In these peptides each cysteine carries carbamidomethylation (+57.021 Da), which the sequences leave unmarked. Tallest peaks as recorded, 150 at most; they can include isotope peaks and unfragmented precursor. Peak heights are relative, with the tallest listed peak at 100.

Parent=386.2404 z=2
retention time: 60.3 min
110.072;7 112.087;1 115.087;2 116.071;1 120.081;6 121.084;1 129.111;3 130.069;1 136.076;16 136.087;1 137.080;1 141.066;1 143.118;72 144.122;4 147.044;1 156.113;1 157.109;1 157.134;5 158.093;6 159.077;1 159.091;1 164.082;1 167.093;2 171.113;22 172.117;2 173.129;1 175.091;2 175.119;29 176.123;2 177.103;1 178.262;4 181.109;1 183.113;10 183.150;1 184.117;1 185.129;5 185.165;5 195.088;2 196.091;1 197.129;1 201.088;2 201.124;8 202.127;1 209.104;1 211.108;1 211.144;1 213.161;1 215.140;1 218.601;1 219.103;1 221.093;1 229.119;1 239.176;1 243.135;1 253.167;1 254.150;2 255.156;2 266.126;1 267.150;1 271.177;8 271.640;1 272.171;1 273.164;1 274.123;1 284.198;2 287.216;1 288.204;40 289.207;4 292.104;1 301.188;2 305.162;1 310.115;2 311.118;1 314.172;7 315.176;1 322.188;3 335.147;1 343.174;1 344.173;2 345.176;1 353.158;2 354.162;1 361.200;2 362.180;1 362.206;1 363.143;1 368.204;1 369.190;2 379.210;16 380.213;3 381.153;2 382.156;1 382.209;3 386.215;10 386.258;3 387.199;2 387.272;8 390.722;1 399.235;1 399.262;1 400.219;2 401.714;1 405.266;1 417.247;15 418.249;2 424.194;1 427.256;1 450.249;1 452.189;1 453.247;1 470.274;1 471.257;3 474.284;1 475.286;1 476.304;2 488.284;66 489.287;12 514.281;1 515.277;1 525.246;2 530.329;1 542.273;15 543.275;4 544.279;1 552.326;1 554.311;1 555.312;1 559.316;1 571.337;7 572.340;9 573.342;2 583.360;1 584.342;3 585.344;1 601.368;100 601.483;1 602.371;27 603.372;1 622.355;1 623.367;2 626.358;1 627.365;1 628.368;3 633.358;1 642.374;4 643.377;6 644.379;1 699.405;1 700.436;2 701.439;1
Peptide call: AVIAEIR, 0.99
Modifications: none; Elemental formula: C34H62N10O10; Monoisotopic mass: 770.4650 Da; Bond coverage: 6 of 6; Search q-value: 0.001; Species: Rhizobium etli; Neutral mass: 770.466 Da; Residues whose order the peaks leave open: none
Annotation: 112.09 is immonium R-NH3, 143.12 is a2, 144.12 is a2+i, 157.11 is y1-H2O, 157.13 is internal-IA-CO, 158.09 is y1-NH3, 171.11 is b2, 172.12 is b2+i, 175.12 is y1, 176.12 is y1+i, 185.13 is internal-IA, 185.17 is internal-VI-CO, 201.09 is internal-AE, 213.16 is internal-VI, 215.14 is internal-EI-CO, 243.14 is internal-EI, 271.18 is y2-NH3, 284.20 is b3, 288.20 is y2, 289.21 is y2+i, 301.19 is y5^2, 314.17 is internal-IAE, 315.18 is internal-IAE+i, 399.24 is y3-H2O, 400.22 is y3-NH3, 417.25 is y3, 418.25 is y3+i, 427.26 is internal-IAEI, 470.27 is y4-H2O, 471.26 is y4-NH3, 488.28 is y4, 489.29 is y4+i, 583.36 is y5-H2O, 584.34 is y5-NH3, 585.34 is y5-NH3+i, 601.37 is y5, 602.37 is y5+i, 603.37 is y5+2i, 700.44 is y6, 701.44 is y6+i

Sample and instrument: The sample was taken from Rhizobium etli CFN 42. The sample: strain: CFN42; material: free-living cells; setting: free-living culture; time: 6 h growth; medium: minimal medium with ammonium chloride and succinate. Proteins were digested with trypsin. Instrument: LTQ; fragmentation: HCD.